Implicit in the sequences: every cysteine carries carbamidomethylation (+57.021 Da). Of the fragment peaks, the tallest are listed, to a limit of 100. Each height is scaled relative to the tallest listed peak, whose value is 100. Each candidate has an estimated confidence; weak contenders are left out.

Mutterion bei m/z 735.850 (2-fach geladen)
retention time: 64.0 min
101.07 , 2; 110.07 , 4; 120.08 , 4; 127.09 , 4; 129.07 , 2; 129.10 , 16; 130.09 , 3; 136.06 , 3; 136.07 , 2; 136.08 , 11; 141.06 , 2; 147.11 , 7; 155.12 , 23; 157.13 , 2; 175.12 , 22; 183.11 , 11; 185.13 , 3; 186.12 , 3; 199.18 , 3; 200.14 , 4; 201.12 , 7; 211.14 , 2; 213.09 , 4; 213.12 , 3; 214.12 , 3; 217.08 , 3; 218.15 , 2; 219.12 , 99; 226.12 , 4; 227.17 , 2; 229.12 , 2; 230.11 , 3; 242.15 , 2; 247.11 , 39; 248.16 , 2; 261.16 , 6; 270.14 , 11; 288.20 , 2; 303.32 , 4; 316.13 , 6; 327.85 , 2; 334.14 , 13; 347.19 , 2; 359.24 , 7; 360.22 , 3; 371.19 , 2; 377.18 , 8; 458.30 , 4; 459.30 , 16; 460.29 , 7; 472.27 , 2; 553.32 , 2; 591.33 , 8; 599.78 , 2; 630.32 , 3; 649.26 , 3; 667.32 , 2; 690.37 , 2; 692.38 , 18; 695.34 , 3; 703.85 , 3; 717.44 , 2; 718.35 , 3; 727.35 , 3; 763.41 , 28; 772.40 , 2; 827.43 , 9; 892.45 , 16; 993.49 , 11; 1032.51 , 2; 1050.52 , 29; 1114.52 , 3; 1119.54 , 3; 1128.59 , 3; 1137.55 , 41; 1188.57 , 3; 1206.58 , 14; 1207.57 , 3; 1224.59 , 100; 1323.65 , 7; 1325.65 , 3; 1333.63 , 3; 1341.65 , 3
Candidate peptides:
- M[+15.9949]VSSGTEATMTAIR - almost certain
Modifications: oxidation on M1
Formula: C58H103N17O23S2
Monoisotopic mass: 1469.6854 Da
Explained intensity: 68%
Measured neutral mass: 1469.685 Da
Peak identities: 175.12 = y1 | 288.20 = y2 | 359.24 = y3 | 460.29 = y4 | 591.33 = y5 | 692.38 = y6 | 763.41 = y7 | 892.45 = y8 | 993.49 = y9 | 1050.52 = y10 | 1137.55 = y11 | 1224.59 = y12 | 1323.65 = y13 | 247.11 = b2 | 334.14 = b3 | 1032.51 = y10-H2O | 1119.54 = y11-H2O | 1206.58 = y12-H2O | 1207.57 = y12-NH3 | 183.11 = b2-CH4SO | 270.14 = b3-CH4SO | 316.13 = b3-H2O | 219.12 = a2 | 703.85 = prec-CH4SO²⁺ | 157.13 = internal AI-CO | 185.13 = internal AI

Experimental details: The sample: organism: microbial mat metagenome (Epsilon- and Gammaproteobacteria); material: filamentous microbial biofilm; setting: shallow-water marine gas vent, about 3 m depth; extract: total protein, Laemmli buffer and urea, in-gel trypsin digest; method: label-free nanoLC-MS/MS, C18, Q Exactive HF, data-dependent acquisition. Digestion of the proteins employed trypsin.